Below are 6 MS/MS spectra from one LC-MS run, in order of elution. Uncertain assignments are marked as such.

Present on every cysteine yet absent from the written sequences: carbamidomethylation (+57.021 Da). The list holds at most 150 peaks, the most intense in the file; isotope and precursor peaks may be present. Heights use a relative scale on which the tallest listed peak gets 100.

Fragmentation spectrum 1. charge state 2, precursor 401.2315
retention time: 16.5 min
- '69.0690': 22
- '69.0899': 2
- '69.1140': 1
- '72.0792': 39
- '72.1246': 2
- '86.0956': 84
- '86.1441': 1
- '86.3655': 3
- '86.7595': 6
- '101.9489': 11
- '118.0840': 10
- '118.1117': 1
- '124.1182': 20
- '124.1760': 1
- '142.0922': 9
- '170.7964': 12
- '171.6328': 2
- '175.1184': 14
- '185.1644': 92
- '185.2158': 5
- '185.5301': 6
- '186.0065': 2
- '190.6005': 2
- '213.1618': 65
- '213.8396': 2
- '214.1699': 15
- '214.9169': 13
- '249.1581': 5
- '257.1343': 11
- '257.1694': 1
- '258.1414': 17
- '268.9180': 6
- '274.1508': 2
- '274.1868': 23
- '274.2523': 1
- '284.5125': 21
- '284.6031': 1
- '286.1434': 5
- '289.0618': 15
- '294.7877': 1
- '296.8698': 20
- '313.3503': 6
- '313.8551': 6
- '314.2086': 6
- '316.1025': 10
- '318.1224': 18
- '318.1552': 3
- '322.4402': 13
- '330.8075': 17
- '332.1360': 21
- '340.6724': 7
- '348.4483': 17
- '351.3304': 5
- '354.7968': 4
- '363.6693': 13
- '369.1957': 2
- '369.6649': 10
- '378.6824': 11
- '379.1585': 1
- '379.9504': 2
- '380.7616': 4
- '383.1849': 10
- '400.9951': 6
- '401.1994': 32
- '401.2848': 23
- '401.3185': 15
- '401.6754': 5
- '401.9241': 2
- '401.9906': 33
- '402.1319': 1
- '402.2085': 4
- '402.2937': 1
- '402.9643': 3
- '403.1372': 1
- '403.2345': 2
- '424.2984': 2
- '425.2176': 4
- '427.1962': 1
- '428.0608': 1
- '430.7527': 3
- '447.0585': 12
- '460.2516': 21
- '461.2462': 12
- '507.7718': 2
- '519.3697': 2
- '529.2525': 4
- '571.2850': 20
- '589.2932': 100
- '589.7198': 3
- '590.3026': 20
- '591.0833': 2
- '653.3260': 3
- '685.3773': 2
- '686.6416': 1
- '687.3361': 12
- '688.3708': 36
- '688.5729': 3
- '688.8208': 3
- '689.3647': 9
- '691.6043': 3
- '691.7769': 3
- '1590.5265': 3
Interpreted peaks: [(175.1184, "y1"), (274.1868, "y2"), (403.2345, "y3"), (460.2516, "y4"), (589.2932, "y5"), (688.3708, "y6"), (213.1618, "b2"), (571.2850, "y5-H2O"), (286.1434, "y5-H2O 2+"), (185.1644, "a2"), (314.2086, "a3"), (72.0792, "imm V"), (86.0956, "imm L/I")]
Suggested sequence: IVEGEVR 90%
Monoisotopic mass: 800.4392 Da
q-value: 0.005
Protein: Uncharacterized protein (HFX_1087, I3R3J3)
Position in protein: 153-159
Measured neutral mass: 800.448 Da

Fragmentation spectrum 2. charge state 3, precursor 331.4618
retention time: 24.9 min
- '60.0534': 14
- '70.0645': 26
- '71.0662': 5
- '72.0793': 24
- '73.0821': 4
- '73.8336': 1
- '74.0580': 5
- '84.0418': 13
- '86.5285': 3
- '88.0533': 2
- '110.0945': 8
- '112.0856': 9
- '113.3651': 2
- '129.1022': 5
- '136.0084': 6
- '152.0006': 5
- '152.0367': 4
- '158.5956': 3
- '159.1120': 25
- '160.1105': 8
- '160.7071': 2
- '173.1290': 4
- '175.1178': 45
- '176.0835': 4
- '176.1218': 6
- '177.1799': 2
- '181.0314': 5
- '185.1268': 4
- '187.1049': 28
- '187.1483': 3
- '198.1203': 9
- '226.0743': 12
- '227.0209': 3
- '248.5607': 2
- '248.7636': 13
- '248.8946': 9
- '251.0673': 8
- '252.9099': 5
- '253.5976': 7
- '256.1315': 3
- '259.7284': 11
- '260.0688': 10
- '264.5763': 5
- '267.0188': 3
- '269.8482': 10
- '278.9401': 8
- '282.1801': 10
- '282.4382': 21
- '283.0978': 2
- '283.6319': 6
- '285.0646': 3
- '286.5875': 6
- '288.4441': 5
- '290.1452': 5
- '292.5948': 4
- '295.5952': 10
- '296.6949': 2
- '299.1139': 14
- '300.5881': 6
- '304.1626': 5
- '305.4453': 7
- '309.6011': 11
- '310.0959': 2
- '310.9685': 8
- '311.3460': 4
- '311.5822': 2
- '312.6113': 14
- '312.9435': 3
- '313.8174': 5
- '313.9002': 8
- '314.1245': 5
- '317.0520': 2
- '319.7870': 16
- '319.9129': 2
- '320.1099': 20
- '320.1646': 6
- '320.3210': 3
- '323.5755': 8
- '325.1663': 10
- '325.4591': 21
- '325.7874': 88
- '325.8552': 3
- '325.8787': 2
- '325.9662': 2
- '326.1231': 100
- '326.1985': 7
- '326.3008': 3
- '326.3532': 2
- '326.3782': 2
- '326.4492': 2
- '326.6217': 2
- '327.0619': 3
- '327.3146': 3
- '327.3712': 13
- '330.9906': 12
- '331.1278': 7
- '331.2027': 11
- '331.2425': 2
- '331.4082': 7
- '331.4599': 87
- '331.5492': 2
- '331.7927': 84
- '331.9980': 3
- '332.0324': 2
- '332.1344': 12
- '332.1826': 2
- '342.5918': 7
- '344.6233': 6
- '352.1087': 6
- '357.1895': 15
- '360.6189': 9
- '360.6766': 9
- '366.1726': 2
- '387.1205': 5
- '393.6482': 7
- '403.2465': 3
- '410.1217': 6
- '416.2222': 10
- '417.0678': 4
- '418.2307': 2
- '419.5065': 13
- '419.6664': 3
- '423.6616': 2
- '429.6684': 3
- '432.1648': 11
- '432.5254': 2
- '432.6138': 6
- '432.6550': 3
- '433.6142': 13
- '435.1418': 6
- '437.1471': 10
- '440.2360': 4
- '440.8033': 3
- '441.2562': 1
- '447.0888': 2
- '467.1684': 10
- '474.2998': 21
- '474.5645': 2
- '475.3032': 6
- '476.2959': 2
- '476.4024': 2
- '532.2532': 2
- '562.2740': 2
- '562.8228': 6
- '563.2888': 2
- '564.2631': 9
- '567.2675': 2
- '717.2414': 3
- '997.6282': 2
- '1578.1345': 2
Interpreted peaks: nothing assigned
Suggested sequence: no reliable match
Measured neutral mass: 991.364 Da

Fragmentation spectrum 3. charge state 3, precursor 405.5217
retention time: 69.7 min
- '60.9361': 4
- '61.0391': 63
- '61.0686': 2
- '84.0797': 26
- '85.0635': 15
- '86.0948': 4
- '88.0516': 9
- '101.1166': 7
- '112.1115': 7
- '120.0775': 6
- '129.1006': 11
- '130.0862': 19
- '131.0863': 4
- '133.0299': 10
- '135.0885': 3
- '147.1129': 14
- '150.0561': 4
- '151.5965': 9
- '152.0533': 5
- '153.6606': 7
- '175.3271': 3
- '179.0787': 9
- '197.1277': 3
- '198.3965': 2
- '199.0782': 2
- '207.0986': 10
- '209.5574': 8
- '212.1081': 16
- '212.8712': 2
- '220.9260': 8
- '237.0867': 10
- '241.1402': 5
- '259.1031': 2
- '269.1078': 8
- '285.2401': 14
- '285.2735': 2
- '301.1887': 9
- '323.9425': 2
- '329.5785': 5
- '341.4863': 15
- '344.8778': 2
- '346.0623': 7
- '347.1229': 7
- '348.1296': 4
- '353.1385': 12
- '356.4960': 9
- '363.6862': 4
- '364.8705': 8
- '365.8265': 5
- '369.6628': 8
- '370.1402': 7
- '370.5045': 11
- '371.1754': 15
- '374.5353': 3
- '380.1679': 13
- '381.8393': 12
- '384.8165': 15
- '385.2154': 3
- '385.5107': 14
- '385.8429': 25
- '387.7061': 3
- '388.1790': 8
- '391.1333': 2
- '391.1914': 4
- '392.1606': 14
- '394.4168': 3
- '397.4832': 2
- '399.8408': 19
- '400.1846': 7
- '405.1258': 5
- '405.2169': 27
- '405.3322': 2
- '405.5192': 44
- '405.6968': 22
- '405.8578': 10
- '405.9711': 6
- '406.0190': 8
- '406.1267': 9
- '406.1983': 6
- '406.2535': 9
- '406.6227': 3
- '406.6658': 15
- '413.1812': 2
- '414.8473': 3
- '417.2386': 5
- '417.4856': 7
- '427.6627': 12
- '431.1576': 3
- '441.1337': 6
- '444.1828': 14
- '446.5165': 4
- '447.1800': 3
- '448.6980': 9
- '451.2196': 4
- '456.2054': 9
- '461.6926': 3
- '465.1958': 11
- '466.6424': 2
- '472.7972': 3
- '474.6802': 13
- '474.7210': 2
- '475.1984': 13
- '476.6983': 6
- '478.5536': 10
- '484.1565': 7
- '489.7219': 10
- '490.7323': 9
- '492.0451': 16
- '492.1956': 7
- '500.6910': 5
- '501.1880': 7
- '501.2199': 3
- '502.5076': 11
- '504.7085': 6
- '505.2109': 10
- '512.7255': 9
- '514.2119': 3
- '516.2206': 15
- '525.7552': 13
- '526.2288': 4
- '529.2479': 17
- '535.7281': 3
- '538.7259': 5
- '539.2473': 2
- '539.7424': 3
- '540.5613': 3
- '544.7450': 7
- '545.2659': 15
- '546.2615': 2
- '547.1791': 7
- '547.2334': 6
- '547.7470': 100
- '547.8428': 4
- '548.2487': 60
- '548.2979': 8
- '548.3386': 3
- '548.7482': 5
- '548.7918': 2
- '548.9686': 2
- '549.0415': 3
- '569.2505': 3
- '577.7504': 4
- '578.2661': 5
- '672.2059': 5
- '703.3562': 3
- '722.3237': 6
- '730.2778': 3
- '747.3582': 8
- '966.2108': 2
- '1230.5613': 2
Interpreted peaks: nothing assigned
Suggested sequence: unknown
Measured neutral mass: 1213.543 Da

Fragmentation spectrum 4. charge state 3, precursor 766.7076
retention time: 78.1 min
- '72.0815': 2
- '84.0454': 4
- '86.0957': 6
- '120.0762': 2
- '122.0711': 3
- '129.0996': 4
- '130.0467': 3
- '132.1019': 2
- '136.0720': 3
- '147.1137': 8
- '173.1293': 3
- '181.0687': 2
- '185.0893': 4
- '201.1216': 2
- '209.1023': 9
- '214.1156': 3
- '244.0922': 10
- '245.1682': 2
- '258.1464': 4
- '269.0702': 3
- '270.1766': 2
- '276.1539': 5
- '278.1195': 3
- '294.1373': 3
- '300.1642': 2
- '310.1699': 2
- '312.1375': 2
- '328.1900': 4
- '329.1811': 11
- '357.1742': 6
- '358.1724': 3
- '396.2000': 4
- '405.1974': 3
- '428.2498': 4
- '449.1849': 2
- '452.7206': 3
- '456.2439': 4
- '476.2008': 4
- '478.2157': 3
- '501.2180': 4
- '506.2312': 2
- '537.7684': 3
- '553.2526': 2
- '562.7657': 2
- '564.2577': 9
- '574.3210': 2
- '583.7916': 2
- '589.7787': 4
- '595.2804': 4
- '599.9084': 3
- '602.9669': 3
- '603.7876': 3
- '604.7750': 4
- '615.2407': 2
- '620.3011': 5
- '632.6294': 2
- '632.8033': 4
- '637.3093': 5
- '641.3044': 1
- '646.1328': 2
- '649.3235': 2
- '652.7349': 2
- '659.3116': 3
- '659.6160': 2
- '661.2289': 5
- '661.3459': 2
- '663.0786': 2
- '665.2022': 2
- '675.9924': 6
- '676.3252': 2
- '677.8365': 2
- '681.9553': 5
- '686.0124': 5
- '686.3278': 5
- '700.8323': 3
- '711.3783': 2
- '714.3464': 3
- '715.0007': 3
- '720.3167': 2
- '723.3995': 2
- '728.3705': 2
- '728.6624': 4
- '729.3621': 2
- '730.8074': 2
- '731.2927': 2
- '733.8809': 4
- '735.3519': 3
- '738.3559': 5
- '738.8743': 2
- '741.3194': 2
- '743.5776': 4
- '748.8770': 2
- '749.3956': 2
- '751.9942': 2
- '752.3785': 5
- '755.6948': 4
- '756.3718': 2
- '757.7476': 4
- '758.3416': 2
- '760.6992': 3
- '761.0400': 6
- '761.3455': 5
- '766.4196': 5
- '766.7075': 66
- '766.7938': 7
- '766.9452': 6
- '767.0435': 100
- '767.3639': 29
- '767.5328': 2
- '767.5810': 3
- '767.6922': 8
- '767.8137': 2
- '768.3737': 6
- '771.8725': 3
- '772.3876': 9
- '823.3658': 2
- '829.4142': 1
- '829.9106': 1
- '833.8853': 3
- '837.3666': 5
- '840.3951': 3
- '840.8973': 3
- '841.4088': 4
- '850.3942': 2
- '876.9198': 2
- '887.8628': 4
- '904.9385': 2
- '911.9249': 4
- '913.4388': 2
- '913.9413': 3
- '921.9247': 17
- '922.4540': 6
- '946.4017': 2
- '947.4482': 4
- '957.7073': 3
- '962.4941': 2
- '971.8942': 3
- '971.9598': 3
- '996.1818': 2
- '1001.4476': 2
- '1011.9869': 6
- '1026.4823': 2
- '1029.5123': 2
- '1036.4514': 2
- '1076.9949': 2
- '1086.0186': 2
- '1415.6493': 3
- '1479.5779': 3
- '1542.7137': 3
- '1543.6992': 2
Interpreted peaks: nothing assigned
Suggested sequence: no peptide assigned
Measured neutral mass: 2297.101 Da

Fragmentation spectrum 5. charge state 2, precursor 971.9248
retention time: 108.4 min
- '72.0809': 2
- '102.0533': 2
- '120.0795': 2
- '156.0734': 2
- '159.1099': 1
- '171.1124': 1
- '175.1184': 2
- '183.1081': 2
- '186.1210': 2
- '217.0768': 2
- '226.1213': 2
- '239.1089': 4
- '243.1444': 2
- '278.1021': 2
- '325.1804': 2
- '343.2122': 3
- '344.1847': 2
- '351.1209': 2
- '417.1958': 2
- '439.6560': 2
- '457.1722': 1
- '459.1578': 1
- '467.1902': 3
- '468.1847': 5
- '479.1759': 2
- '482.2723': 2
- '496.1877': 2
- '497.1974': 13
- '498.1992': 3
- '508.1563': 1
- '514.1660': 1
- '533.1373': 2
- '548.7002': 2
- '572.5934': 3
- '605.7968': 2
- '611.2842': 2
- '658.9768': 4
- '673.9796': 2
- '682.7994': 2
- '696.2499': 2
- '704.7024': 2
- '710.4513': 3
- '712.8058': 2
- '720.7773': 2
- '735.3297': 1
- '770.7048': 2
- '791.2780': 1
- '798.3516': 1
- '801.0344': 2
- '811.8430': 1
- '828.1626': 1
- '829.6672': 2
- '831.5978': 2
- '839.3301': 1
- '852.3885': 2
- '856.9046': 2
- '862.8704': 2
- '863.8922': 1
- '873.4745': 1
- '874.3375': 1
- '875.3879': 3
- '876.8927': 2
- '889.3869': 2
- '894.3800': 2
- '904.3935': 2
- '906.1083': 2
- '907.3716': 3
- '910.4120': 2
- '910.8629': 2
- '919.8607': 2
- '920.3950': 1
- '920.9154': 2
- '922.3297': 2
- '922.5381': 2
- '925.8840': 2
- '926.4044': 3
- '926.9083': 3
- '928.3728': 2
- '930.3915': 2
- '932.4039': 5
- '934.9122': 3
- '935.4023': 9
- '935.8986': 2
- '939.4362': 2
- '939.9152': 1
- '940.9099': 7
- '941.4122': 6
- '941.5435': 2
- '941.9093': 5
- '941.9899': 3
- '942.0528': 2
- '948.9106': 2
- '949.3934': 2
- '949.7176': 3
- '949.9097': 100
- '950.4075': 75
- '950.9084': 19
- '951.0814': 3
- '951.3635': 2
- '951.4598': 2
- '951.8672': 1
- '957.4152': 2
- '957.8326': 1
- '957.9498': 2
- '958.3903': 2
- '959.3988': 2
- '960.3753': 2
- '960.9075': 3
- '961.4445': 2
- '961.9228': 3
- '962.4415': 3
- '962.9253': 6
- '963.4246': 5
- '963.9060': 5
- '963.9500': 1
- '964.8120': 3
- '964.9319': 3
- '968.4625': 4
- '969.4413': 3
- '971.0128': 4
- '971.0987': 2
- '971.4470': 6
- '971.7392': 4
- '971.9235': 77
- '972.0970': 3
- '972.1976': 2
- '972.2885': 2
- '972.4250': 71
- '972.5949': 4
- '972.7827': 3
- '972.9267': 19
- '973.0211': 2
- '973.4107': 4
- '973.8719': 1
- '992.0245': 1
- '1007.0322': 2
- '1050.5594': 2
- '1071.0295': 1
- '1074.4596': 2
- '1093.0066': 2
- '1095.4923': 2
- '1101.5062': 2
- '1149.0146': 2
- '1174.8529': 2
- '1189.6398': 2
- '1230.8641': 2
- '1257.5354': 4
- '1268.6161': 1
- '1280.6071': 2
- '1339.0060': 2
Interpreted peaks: nothing assigned
Suggested sequence: no reliable match
Measured neutral mass: 1941.835 Da

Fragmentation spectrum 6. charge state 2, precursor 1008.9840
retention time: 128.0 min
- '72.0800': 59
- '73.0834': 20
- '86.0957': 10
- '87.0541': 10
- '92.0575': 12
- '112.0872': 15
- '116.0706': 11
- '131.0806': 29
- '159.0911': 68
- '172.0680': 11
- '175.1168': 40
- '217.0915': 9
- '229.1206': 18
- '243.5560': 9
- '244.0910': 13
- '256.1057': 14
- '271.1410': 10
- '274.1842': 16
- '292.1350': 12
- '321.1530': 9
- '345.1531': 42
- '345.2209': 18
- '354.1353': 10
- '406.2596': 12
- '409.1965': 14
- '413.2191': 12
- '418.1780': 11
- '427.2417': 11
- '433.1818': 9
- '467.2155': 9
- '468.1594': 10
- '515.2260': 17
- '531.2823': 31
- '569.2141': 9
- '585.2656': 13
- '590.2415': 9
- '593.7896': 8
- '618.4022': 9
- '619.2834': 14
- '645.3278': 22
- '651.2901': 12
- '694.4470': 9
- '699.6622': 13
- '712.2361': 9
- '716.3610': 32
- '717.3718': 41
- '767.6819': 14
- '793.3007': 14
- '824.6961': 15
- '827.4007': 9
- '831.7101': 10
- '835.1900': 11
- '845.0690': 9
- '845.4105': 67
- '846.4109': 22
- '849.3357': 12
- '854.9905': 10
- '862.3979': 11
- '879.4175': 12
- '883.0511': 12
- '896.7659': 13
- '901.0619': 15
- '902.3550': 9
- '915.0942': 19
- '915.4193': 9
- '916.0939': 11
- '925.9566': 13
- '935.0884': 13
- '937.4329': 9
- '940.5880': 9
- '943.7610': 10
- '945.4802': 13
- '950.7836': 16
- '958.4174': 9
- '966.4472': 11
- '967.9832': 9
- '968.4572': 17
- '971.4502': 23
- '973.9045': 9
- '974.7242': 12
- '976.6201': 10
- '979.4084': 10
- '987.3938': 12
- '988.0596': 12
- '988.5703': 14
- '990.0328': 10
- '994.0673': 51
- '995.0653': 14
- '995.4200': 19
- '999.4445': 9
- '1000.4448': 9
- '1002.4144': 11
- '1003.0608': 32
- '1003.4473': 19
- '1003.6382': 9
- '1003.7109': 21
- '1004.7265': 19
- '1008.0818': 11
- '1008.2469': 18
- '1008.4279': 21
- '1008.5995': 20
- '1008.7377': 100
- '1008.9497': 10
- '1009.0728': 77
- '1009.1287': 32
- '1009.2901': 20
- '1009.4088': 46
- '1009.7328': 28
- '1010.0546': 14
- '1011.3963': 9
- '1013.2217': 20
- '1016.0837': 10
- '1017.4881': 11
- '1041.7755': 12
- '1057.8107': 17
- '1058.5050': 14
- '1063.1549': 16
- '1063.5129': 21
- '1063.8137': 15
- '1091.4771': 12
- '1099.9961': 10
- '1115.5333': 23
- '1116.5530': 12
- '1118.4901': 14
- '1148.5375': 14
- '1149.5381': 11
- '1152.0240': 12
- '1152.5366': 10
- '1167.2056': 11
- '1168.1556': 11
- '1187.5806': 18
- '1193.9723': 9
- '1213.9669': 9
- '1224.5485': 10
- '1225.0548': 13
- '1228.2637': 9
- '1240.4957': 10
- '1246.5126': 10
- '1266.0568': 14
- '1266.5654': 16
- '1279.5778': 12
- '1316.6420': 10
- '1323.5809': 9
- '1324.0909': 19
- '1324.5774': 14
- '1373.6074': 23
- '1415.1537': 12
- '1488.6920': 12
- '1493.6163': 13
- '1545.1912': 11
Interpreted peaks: nothing assigned
Suggested sequence: no peptide assigned
Measured neutral mass: 2015.953 Da

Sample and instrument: This sample is of Haloferax mediterranei ATCC 33500 origin. Sample conditions: strain: R-4 (ATCC 33500); material: membrane fraction (detergent micelles); genotype: wild type; treatment: anaerobic with 50 mM nitrate (denitrifying); time: 6 days anaerobic incubation; medium: 20% salt water with 0.5% yeast extract; extract: Triton X-100 solubilised membrane proteins; method: reversed-phase peptide LC, positive ESI QTOF, Auto MS/MS. The digesting enzyme was trypsin. Fragmentation used: CID.